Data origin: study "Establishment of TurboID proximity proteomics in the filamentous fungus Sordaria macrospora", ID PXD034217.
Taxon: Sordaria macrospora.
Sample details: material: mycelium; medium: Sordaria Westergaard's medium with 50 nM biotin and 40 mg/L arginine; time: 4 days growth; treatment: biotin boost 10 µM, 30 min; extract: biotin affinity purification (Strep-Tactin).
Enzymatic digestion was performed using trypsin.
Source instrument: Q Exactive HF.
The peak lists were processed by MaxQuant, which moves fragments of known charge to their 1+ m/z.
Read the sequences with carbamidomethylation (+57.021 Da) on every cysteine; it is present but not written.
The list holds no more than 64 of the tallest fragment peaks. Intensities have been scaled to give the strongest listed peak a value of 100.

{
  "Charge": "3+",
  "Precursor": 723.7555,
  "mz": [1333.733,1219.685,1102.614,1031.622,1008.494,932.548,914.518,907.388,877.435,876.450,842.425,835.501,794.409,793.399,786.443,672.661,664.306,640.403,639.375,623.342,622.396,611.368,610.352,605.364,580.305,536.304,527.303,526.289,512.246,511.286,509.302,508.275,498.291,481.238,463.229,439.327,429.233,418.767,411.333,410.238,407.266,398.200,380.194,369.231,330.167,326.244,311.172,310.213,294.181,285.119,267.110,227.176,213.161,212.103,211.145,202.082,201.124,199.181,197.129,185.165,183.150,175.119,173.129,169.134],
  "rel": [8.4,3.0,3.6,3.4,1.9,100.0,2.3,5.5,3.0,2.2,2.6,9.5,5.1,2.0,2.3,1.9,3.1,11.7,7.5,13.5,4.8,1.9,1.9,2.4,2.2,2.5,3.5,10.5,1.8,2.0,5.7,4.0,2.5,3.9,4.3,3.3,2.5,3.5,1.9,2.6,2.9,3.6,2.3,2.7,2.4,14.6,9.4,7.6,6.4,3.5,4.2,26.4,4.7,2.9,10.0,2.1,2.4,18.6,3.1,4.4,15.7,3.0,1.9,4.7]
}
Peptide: ILVISNPVNSTVPIVSEIFK
Certainty: confident
Lower-ranked matches: none found
Modified residues: none | Matched intensity: 77% | Cleavages seen: 13 of 19 | Species: Sordaria macrospora | Order not fixed by the main ion series: S5-N6, P7-V8, S10-T11, I14-V15, F19-K20
Peak labels:
mz,ion
169.134,int(PV-CO)
173.129,int(IS-CO)
183.150,int(PI-CO)
185.165,int(LV-CO)
197.129,int(PV)
199.181,a2
201.124,int(IS)
202.082,int(SN)
211.145,int(PI)
212.103,int(NP)
213.161,int(LV)
227.176,b2
294.181,y2
310.213,int(VPI)
311.172,int(NPV)
326.244,b3
330.167,int(SEI)
407.266,y3
411.333,a4
429.233,int(IVSE)
439.327,b4
526.289,int(PIVSE)
536.304,y4
610.352,y11(2+)
622.396,b6-H2O
623.342,y5
639.375,int(PIVSEI)
640.403,b6
835.501,y7
932.548,y8
1031.622,y9
1219.685,y11
1333.733,y12